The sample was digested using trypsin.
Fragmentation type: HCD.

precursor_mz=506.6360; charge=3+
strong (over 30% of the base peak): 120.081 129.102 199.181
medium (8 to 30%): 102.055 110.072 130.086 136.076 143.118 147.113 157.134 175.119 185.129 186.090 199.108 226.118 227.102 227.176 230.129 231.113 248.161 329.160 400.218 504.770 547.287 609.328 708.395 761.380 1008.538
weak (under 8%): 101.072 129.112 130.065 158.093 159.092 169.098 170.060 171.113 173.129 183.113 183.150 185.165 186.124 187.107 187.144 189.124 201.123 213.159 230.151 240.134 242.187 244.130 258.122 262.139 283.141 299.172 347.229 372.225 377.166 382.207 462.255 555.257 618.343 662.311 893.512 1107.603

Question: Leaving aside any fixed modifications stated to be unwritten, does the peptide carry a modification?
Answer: Yes, list deamidation on N6.

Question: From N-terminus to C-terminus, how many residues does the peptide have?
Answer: 14 residues.

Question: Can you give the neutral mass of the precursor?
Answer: Applying (m/z − 1.00728) × 3 yields 1516.886 Da.

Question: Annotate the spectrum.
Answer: 147.113 [y1], 248.161 [y2], 347.229 [y3], 462.255 [y4], 609.328 [y5], 708.395 [y6], 893.512 [y8], 1008.538 [y9], 504.770 [y9++], 1107.603 [y10], 227.176 [b2], 129.102 [y1-H2O], 130.086 [y1-NH3], 230.151 [y2-H2O], 199.181 [a2], 400.218 [int VN[Deamidated]GK], 120.081 [immonium F]

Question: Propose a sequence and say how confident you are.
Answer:
1) ILLAVN[Deamidated]GKVFDVTK (confidence 99%)